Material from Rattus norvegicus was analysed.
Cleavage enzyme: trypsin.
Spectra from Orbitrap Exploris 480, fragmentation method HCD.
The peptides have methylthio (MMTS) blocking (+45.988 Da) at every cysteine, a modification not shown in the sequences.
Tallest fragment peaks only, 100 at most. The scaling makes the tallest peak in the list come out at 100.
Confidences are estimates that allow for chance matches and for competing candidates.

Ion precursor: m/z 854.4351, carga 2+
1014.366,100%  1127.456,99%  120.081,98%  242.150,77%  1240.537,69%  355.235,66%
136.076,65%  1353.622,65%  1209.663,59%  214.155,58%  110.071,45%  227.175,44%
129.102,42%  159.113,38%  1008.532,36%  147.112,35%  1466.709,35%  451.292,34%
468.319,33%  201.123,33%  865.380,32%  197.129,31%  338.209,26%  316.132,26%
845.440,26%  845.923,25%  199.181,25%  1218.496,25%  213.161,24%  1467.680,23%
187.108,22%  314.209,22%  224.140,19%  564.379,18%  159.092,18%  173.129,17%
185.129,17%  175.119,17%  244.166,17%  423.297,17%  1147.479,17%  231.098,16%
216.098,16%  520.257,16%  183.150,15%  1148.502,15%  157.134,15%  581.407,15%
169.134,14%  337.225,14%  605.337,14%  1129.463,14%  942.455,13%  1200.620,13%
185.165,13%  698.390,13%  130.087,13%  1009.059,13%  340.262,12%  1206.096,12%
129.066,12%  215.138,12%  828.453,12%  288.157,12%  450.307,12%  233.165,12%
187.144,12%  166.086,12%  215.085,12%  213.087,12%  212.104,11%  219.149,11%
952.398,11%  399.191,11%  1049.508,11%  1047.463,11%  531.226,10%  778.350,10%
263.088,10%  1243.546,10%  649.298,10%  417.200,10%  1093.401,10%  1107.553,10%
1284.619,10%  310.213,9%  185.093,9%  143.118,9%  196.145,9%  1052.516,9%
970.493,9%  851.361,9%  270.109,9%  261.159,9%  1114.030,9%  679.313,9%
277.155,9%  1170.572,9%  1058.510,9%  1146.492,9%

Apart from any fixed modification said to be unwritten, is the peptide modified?
Nope.

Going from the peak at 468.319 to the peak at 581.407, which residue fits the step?
It works out to 113.088, which fits leucine or isoleucine (L/I) (residue mass 113.084).

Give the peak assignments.
147.112 is y1 +K, 520.257 is y4 +NMQ, 649.298 is y5 +E, 778.350 is y6 +E, 865.380 is y7 +S, 1014.366 is y8 +C, 1127.456 is y9 +L, 1240.537 is y10 +L, 1353.622 is y11 +L, 1466.709 is y12 +I, 242.150 is b2 +QL, 355.235 is b3 +I, 468.319 is b4 +L, 581.407 is b5 +L, 129.102 is y1-18, 130.087 is y1-17, 224.140 is b2-18, 337.225 is b3-18, 338.209 is b3-17, 450.307 is b4-18, 451.292 is b4-17, 564.379 is b5-17, 214.155 is a2, 845.923 is prec-17^2, 340.262 is int LIL

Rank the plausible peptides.
QLILLLCSEENMQK [confident, 99%]

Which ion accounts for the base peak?
Identity of m/z 1014.366: y8 - the last 8 residues (CSEENMQK), charge 1+.

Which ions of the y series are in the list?
y1, y4, y5, y6, y7, y8, y9, y10, y11 and y12.